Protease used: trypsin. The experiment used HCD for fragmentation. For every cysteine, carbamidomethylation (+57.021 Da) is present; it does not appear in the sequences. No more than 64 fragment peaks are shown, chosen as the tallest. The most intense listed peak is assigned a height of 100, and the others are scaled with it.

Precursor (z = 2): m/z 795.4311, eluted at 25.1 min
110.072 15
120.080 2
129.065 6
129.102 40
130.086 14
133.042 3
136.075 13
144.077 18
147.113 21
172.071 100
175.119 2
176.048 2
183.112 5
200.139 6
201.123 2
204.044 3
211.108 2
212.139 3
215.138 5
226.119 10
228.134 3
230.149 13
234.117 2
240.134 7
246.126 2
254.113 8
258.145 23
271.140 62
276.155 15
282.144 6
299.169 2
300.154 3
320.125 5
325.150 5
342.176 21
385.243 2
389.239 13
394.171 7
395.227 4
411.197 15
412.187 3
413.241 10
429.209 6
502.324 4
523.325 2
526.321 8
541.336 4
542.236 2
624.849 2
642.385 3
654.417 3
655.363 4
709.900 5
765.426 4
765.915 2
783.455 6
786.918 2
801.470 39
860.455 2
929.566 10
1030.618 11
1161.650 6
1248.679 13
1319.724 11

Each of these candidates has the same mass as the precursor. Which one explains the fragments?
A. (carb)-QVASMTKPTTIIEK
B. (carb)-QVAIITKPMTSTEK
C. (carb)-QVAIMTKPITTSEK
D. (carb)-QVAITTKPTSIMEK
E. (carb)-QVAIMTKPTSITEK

It's A: (carb)-QVASMTKPTTIIEK. b and y ions with a match: 16 for A, 9 for B, 9 for C, 9 for D and 9 for E.

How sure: 0.99
Peaks accounted for:
mz,ion
129.102,y1-18
130.086,y1-17
144.077,a1
147.113,y1
172.071,b1
212.139,int TK-18
215.138,int TI
230.149,int TK
254.113,b2-17
258.145,y2-18
271.140,b2
276.155,y2
282.144,int PTT-18
300.154,int PTT
320.125,int SMT
325.150,b3-17
342.176,b3
389.239,y3
411.197,b4-18
412.187,b4-17
413.241,int PTTI
429.209,b4
502.324,y4
526.321,int PTTII
542.236,b5-18
624.849,y11^2
655.363,int PTTIIE
709.900,y13^2
783.455,y7-18
786.918,p-17^2
801.470,y7
929.566,y8
1030.618,y9
1161.650,y10
1248.679,y11
1319.724,y12